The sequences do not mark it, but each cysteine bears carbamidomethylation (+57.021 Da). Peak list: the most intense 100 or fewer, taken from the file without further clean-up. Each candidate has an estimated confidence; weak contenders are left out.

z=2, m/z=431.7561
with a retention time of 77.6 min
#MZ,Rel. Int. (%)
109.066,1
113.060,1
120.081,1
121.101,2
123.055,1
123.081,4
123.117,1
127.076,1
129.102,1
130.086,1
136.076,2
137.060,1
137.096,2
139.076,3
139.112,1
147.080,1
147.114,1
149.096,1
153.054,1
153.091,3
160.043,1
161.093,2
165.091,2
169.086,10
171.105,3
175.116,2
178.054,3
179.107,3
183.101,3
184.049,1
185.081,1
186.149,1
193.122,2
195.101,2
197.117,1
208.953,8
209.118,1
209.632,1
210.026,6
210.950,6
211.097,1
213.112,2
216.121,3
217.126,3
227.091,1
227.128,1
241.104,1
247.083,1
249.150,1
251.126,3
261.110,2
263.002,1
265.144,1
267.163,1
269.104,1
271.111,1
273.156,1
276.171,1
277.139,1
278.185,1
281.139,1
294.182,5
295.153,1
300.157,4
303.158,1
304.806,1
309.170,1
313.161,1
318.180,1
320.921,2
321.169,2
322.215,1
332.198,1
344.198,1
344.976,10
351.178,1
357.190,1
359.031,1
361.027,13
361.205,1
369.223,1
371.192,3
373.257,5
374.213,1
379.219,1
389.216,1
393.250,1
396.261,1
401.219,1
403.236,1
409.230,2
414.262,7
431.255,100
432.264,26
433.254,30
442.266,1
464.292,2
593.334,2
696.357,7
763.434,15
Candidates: {"VGIEAVFK": "90%"}
Elemental formula: C41H67N9O11
Explained intensity: 8%
Neutral mass: 861.498 Da
Order not shown by the fragments: G2-I3
Fragment ions: y7 (763.434), y2 (294.182), y5 (593.334), y4 (464.292), a2 (129.102), y3 (393.250), y1 (147.114), imm F (120.081), y2-H2O (276.171), y1-NH3 (130.086)

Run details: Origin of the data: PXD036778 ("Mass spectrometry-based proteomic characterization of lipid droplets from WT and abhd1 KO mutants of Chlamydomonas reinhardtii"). Sample source (organism): Chlamydomonas reinhardtii. Sample conditions: material: isolated lipid droplets; treatment: nitrogen starvation; genotype: wild type. Digestion protease: trypsin. The instrument was Q Exactive HF.